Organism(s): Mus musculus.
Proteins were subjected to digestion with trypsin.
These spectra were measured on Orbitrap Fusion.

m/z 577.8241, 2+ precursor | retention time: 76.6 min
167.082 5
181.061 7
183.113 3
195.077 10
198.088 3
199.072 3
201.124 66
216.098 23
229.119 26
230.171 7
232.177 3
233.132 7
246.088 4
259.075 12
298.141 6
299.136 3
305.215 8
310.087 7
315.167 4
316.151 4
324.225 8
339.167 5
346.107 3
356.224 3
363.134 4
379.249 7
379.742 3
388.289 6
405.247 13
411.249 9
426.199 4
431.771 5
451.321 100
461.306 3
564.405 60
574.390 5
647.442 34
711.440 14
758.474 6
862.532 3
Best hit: DLSQM[Oxidation]LK[TMTpro] (98%)
Modified residues: oxidation on M5 and a TMTpro tag on K7; Formula: C43[13C]7H88N10[15N]2O16S; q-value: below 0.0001; Order not fixed by the main ion series: D1-L2
Peak annotations: 198.09 [int SQ-H2O] | 201.12 [a2] | 216.10 [int SQ] | 229.12 [b2] | 298.14 [b3-H2O] | 305.22 [intact tag] | 316.15 [b3] | 363.13 [int SQM[Oxidation]] | 426.20 [b4-H2O] | 451.32 [y1] | 564.41 [y2] | 647.44 [y3-CH4SO] | 711.44 [y3] | 862.53 [y5-CH4SO]